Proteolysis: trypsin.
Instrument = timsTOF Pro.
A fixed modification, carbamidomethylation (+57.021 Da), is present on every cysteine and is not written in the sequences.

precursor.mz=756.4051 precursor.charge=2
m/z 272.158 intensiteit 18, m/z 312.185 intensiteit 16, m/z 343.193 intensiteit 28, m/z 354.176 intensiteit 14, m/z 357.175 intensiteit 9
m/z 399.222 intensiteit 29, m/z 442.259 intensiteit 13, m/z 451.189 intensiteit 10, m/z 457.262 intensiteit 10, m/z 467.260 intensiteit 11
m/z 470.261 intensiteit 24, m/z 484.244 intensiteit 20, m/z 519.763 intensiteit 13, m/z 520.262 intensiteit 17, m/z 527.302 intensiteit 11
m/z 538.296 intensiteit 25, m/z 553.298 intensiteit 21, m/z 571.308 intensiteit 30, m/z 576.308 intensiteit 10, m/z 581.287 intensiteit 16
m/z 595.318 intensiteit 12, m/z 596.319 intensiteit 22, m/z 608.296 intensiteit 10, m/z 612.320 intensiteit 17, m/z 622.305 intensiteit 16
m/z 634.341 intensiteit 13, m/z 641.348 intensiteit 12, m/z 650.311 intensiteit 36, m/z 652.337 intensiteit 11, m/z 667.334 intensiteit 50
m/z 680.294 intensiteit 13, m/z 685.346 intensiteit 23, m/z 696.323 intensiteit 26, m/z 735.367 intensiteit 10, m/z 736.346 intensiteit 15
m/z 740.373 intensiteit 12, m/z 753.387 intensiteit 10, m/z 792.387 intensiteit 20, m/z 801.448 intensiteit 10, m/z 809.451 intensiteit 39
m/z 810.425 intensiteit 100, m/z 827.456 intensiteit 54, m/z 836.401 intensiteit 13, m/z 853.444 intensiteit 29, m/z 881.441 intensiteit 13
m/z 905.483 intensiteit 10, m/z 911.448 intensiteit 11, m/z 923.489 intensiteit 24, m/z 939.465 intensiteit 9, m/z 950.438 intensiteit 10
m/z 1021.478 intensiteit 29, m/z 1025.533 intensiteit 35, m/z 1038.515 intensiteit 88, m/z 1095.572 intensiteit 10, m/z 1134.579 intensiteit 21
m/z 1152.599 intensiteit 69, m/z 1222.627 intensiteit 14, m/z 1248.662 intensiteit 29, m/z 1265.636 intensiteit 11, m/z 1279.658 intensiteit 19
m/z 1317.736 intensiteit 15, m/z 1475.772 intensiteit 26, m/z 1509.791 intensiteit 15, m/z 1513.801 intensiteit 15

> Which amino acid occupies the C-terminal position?
Leucine or isoleucine [L/I].

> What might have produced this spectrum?
* DLLGATNPANALAGTL - secure

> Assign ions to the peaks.
272.16,y3-H2O
343.19,y4-H2O
354.18,internal-PANA
399.22,b4
467.26,internal-PANAL
470.26,b5
538.30,internal-PANALA
553.30,b6-H2O
571.31,b6
667.33,b7-H2O
685.35,b7
809.45,y9-H2O
810.43,y9-NH3
827.46,y9
836.40,b9-NH3
853.44,b9
923.49,y10-H2O
1021.48,b11-NH3
1025.53,y11-NH3
1038.52,b11
1095.57,y12-H2O
1134.58,b12-NH3
1152.60,y13-H2O
1222.63,b13
1279.66,b14

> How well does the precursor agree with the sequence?
Theoretical m/z 756.4068; mass error -2.3 ppm.